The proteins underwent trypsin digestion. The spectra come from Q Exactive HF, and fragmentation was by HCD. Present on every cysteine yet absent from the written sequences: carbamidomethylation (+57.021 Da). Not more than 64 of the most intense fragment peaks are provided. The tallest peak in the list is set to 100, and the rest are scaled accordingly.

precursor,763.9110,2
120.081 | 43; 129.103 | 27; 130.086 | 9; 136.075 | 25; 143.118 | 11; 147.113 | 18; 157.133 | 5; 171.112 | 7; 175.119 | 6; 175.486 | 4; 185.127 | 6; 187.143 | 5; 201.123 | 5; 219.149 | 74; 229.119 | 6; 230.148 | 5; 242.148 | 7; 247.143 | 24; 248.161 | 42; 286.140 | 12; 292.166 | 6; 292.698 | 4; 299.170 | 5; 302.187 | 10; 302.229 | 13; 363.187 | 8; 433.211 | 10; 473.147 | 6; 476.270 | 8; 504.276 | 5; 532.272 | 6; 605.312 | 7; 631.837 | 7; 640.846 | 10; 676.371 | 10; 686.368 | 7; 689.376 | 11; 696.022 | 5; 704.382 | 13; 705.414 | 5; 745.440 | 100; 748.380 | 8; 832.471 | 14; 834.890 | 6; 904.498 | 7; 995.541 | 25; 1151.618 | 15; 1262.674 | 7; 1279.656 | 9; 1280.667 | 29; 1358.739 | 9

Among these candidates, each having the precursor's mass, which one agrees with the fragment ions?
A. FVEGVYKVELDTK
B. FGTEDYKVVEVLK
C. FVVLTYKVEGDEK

FVEGVYKVELDTK (A). How many b and y ions match? 15 for A, 1 for B and 4 for C.

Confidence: 99%
Peaks accounted for:
y1 +K	147.113
y2 +T	248.161
y3 +D	363.187
y4 +L	476.270
y5 +E	605.312
y6 +V	704.382
y7 +K	832.471
y8 +Y	995.541
y10 +GV	1151.618
y11 +E	1280.667
y11^2	640.846
b2 +FV	247.143
b4 +EG	433.211
b5 +V	532.272
b11	1279.656
y1-18	129.103
y1-17	130.086
y2-18	230.148
y6-18	686.368
y11-18	1262.674
y11-18^2	631.837
b8-18	904.498
a2	219.149
internal-VE-28	201.123
internal-VE	229.119
internal-VEG	286.140
internal-YK	292.166
Imm-F	120.081
Imm-Y	136.075